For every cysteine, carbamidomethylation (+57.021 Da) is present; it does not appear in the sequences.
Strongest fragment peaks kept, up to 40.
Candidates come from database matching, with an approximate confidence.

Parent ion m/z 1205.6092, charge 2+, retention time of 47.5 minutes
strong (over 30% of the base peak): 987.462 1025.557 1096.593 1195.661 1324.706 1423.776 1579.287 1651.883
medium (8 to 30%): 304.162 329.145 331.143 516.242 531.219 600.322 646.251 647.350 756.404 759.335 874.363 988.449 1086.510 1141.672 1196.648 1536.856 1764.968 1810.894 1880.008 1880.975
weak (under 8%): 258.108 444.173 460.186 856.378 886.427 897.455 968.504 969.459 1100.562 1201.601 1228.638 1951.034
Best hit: MAQEADLDLVEVAPTARPPVCK (99%)
Calculated monoisotopic mass: 2409.2032 Da | Mass error: +0.3 ppm | Intensity explained: 71% | Bonds covered: 12 of 21 | Protein: Translation initiation factor IF-3 (infC, Q0RF98) | Taxon: Frankia alni | Residues the ladder does not order: M1-Q3, P14-R17, P18-K22
Fragment matches: y9 1025.557, y10 1096.593, y12 1324.706, y13 1423.776, y11 1195.661, y15 1651.883, y14 1536.856, b8 874.363, y5 600.322, b6 646.251, y16 1764.968, y17 1880.008, b17 1810.894, b10 1086.510, b3 331.143, b7 759.335, b5 531.219, int. AQE 329.145, b4 460.186, int. QE 258.108, y18 1951.034, int. QEAD 444.173

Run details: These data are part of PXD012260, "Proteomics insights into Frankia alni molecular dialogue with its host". The sample originates from Frankia alni ACN14a. Sample conditions: strain: ACN14a. Proteins were digested with trypsin. Run on Q Exactive.